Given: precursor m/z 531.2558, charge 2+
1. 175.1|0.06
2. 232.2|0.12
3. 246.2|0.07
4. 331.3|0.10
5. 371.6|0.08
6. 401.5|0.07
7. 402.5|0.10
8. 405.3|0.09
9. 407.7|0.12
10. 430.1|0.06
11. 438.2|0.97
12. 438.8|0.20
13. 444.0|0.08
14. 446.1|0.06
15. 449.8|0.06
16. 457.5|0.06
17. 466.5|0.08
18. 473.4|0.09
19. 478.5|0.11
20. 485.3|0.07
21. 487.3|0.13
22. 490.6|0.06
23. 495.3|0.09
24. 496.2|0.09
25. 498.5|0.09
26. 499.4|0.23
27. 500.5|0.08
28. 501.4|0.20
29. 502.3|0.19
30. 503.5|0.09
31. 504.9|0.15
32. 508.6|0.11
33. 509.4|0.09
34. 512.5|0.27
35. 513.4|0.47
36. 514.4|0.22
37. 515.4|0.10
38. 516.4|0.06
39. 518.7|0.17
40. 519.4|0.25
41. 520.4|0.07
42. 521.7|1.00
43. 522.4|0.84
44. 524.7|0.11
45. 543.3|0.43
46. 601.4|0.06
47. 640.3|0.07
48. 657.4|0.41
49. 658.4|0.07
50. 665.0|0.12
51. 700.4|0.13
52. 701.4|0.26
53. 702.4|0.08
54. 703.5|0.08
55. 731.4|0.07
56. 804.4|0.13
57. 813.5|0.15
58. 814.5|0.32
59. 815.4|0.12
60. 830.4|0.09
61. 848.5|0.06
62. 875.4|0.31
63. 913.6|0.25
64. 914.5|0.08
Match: SVAM(+15.99)NPDVGR
Estimated probability: 99%
PTMs: oxidation on M4
Chemical formula: C42H72N14O16S
Calculated mass: 1060.4971 Da
Error: -0.1 ppm
Cleavages seen: 7 of 9
Fragment matches: y1 (175.1), y2 (232.2), y3 (331.3), b4 (405.3), y8++ (438.2), y5 (543.3), y6-NH3 (640.3), y6 (657.4), y6 iso1 (658.4), b7 (731.4), y7 (804.4), b8-NH3 (813.5), b8 (830.4), y8 (875.4)

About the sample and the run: The specimen is from Magallana gigas. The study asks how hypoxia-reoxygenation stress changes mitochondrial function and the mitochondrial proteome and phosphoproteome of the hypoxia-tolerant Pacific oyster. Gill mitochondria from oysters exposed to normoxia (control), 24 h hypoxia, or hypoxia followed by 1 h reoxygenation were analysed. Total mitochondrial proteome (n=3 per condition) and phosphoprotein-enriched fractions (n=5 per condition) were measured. Sample details: material: gill mitochondria; extract: phosphoprotein-enriched mitochondrial proteins. Digestion: trypsin. Fragment masses are of low resolution, good to about 0.5 m/z.